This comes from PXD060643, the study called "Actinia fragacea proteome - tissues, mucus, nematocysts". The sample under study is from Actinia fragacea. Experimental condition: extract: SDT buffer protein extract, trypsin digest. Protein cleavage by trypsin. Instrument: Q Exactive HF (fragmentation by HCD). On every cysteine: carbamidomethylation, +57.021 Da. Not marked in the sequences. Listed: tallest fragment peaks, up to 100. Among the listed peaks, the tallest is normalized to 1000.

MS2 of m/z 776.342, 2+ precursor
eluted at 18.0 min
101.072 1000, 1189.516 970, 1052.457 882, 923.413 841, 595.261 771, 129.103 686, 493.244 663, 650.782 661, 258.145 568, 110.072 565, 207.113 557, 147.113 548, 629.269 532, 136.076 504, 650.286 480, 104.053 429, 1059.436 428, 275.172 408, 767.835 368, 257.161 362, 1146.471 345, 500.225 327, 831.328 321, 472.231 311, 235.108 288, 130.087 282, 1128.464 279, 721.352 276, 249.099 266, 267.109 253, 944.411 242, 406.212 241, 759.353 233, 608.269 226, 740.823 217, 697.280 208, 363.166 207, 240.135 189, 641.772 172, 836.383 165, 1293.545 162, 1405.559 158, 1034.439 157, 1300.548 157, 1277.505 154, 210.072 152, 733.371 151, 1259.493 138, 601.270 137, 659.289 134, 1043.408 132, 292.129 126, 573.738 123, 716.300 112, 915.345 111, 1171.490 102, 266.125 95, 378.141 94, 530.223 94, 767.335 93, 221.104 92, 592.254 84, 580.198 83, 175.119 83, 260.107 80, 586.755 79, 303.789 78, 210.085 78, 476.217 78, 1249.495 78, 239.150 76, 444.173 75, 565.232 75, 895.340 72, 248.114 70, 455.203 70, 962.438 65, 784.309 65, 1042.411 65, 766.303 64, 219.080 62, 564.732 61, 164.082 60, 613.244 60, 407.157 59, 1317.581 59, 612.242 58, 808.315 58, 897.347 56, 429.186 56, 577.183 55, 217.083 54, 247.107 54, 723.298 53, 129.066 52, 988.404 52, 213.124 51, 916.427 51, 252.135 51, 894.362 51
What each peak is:
- 101.072: imm(Q)
- 1189.516: y10
- 1052.457: y9
- 923.413: y8
- 595.261: y10(2+)
- 129.103: y1-H2O
- 493.244: y4
- 650.782: y11-NH3(2+)
- 258.145: y2-NH3
- 110.072: imm(H)
- 207.113: a2
- 147.113: y1
- 629.269: b5
- 136.076: imm(Y)
- 650.286: y11-H2O(2+)
- 104.053: imm(M)
- 1059.436: b9
- 275.172: y2
- 767.835: parent-NH3(2+)
- 257.161: y2-H2O
- 1146.471: b10
- 500.225: b4
- 831.328: b7
- 472.231: a4
- 235.108: b2
- 130.087: y1-NH3
- 1128.464: b10-H2O
- 721.352: y6
- 249.099: int HE-H2O
- 267.109: int HE
- 944.411: b8
- 406.212: y3
- 608.269: y5
- 740.823: y12(2+)
- 363.166: b3
- 836.383: y7
- 1405.559: b12
- 1034.439: y9-H2O
- 1300.548: y11-NH3
- 1277.505: b11
- 1259.493: b11-H2O
- 601.270: a5
- 659.289: y11(2+)
- 292.129: int YQ
- 573.738: b10(2+)
- 716.300: b6
- 266.125: int QH
- 530.223: b9(2+)
- 767.335: parent-H2O(2+)
- 260.107: int MQ
- 476.217: y4-NH3
- 565.232: b10-H2O(2+)+i
- 1042.411: b9-NH3
- 219.080: int SM
- 564.732: b10-H2O(2+)
- 1317.581: y11
- 612.242: b5-NH3
- 429.186: int YQH
- 217.083: int ES
Candidate: AYQHESDLDSMQK [confident, 99%]
Mods: none
Elemental formula: C64H98N18O25S
Calculated mass: 1550.6671 Da
Explained intensity: 84%
Bond coverage: 12 of 12
Protein: Tropomyosin-2-like (LOC116295717, A0A6P8I3W1)
Residues: 44-56
Stretches of unproven order: none